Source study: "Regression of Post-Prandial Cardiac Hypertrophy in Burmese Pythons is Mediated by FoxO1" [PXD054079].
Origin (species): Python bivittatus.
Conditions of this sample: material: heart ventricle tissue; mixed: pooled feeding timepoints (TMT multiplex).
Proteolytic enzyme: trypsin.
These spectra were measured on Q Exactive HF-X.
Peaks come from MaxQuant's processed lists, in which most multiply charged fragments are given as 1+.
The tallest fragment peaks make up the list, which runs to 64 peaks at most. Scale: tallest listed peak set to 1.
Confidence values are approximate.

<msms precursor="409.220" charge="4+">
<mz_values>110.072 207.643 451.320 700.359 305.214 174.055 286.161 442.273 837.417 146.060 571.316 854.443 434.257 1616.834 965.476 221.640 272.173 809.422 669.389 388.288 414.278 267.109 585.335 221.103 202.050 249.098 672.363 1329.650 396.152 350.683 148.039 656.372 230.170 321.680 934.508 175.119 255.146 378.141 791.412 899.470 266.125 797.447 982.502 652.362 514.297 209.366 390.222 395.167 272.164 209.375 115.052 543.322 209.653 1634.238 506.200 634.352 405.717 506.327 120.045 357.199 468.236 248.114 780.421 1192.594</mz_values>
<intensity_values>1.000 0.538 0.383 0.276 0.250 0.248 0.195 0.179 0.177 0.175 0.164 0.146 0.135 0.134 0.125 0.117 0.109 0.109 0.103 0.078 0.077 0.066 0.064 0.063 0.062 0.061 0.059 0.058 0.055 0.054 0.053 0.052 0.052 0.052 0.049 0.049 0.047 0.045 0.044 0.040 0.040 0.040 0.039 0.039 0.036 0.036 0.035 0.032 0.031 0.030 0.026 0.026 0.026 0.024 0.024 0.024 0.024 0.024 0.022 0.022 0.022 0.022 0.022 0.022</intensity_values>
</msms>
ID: (+304.21)-HEEHQW(+31.99)K(+304.21)
Match probability: 90%
Could also be: n/a
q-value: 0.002; From protein: NADH dehydrogenase [ubiquinone] 1 beta subcomplex subunit 7 (NDUFB7, A0A9F2W920); Organism: Python bivittatus; Precursor neutral mass: 1632.851 Da; Order taken from the database: none
Annotation:
110.072  imm. H
221.640  b1^2+
249.098  int EH-H2O
266.125  int HQ
267.109  int EH
286.161  b2^2+
305.214  intact tag
350.683  b3^2+
378.141  int EEH-H2O
395.167  int EHQ
396.152  int EEH
414.278  a1
442.273  b1
451.320  y1
543.322  a2
571.316  b2
652.362  y2-NH3
669.389  y2
672.363  a3
700.359  b3
780.421  y3-NH3
797.447  y3
809.422  a4
837.417  b4
934.508  y4
965.476  b5
1192.594  y6